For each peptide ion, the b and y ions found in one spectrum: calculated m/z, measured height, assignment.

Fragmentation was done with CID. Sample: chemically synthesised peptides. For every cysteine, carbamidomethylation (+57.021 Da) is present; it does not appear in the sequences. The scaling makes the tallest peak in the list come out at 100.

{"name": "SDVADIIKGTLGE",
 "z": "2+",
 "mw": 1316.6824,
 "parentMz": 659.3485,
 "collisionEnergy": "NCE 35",
 "x": [205.082, 302.135, 318.166, 373.172, 419.214, 473.266, 476.235, 488.199, 500.769, 557.311, 558.319, 585.822, 601.283, 604.330, 615.832, 714.367, 717.414, 830.498, 842.462, 899.483, 945.525, 1000.531, 1016.562, 1113.615, 1115.631, 1170.636],
 "intensity": [10, 11, 14, 9, 1, 2, 52, 16, 1, 6, 7, 22, 59, 65, 5, 68, 100, 27, 35, 3, 43, 26, 28, 43, 5, 11],
 "label": ["y2", "b3", "y3", "b4", "y4", "y9^2+", "y5", "b5", "b10^2+", "b11^2+", "y11^2+", "b12^2+", "b6", "y6", "y12^2+", "b7", "y7", "y8", "b8", "b9", "y9", "b10", "y10", "b11", "y11", "b12"]}

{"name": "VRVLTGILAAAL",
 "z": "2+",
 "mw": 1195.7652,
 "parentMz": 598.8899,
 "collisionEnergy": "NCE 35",
 "x": [203.139, 256.177, 274.176, 313.703, 345.213, 355.245, 426.787, 458.297, 462.305, 468.329, 497.824, 533.343, 549.356, 569.377, 571.381, 628.403, 729.451, 739.482, 852.567, 923.604, 994.641, 1065.678],
 "intensity": [8, 2, 4, 3, 4, 5, 4, 11, 20, 29, 43, 100, 13, 11, 13, 3, 3, 15, 13, 18, 20, 8],
 "label": ["y2", "b2", "y3", "b6^2+", "y4", "b3", "b8^2+", "y5", "b9^2+", "b4", "b10^2+", "b11^2+", "y11^2+", "b5", "y6", "y7", "y8", "b7", "b8", "b9", "b10", "b11"]}

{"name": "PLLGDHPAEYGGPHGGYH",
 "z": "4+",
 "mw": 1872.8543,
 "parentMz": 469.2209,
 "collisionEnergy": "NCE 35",
 "x": [156.077, 211.144, 317.171, 324.228, 391.172, 401.216, 414.516, 433.183, 460.202, 472.704, 496.277, 517.552, 519.248, 537.225, 555.246, 572.744, 573.602, 592.941, 621.270, 633.336, 775.824],
 "intensity": [2, 5, 2, 1, 1, 1, 47, 2, 4, 2, 2, 14, 2, 4, 100, 5, 4, 27, 8, 8, 1],
 "label": ["y1", "b2", "b6^2+", "b3", "y8^2+", "b8^2+", "y12^3+", "y4", "y13^3+", "y9^2+", "b5", "y15^3+", "b16^3+", "y10^2+", "y16^3+", "y11^2+", "b17^3+", "y17^3+", "y12^2+", "b6", "y15^2+"]}

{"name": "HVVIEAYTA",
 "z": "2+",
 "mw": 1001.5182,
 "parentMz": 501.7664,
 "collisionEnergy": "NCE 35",
 "x": [191.103, 237.135, 336.203, 354.166, 406.719, 425.203, 449.287, 457.243, 578.330, 649.367, 667.330, 766.398, 812.430],
 "intensity": [10, 4, 2, 3, 7, 3, 3, 100, 2, 6, 2, 9, 25],
 "label": ["y2", "b2", "b3", "y3", "b7^2+", "y4", "b4", "b8^2+", "b5", "b6", "y6", "y7", "b7"]}

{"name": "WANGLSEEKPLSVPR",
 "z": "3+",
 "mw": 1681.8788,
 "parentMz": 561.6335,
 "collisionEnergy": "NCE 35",
 "x": [258.124, 272.172, 334.708, 371.240, 372.167, 398.756, 458.272, 463.277, 527.798, 542.272, 571.356, 627.856, 629.304, 656.367, 668.409, 713.388, 748.907, 754.891, 758.347, 887.389, 1015.484],
 "intensity": [8, 2, 11, 2, 3, 4, 8, 11, 4, 3, 25, 6, 2, 23, 18, 100, 33, 4, 2, 1, 2],
 "label": ["b2", "y2", "y6^2+", "y3", "b3", "y7^2+", "y4", "y8^2+", "y9^2+", "b5", "y5", "y11^2+", "b6", "y12^2+", "y6", "y13^2+", "y14^2+", "b14^2+", "b7", "b8", "b9"]}

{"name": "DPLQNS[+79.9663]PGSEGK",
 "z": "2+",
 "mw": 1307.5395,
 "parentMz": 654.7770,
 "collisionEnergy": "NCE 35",
 "x": [204.134, 213.087, 326.171, 333.177, 371.144, 420.209, 454.230, 477.230, 492.195, 548.737, 568.273, 574.283, 597.264, 735.271, 741.281, 832.324, 855.324, 889.345, 976.377, 1096.467, 1105.420, 1162.441],
 "intensity": [12, 4, 28, 9, 2, 7, 40, 6, 4, 56, 22, 84, 100, 6, 25, 2, 57, 7, 4, 7, 9, 3],
 "label": ["y2", "b2", "b3", "y3", "y7^2+", "y4", "b4", "y5", "y9^2+", "y10^2+", "b5", "y6", "y11^2+", "b6", "y7", "b7", "y8", "b8", "b9", "y10", "b10", "b11"]}